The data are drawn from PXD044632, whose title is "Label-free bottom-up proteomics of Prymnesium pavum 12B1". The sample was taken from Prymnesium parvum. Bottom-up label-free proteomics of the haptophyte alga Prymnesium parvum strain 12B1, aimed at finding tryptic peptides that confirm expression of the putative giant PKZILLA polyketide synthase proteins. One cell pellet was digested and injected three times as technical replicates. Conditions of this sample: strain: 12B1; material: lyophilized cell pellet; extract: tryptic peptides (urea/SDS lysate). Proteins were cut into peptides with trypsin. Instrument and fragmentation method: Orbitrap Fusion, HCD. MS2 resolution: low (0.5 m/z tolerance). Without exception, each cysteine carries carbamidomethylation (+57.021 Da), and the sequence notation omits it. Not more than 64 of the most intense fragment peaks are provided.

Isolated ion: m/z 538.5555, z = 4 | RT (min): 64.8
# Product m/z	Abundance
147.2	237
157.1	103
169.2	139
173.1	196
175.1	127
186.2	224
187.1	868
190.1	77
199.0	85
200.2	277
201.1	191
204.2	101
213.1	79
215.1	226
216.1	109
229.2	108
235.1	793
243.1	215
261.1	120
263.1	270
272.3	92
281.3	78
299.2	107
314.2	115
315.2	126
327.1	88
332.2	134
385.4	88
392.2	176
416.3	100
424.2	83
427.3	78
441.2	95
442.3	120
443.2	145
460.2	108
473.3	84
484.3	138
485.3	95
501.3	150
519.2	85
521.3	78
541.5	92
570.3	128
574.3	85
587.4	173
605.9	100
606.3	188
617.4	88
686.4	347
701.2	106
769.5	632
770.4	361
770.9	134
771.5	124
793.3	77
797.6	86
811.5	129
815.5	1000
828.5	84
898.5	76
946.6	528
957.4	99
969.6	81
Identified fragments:
- 769.5: y7
- 147.2: y1
- 186.2: b2
- 443.2: y4-NH3
- 169.2: b2-NH3
- 484.3: b5
- 332.2: y3
- 811.5: b8-NH3
- 315.2: y3-NH3
- 442.3: y4-H2O or y12(3+)
- 314.2: y3-H2O
- 460.2: y4
- 299.2: b3
- 204.2: y2
- 605.9: y11(2+)
- 541.5: y10(2+)
- 385.4: y7(2+) or a4
- 828.5: b8
- 281.3: b3-H2O
Rank 1: GKLNAQESIELAKPVIQQGK 99%
Molecular formula: C94H163N27O30
Calculated mass: 2150.2059 Da
Precursor mass error: -6.0 ppm
Explained intensity: 25%
Source protein: Clathrin heavy chain linker core motif domain-containing protein (AB1Y20_005213, A0AB34J3M4)
Residues: 431-450
Measured neutral mass: 2150.193 Da
Residues the ladder does not order: G1-K2, N4-A5, Q6-S8, L11-K13, P14-I16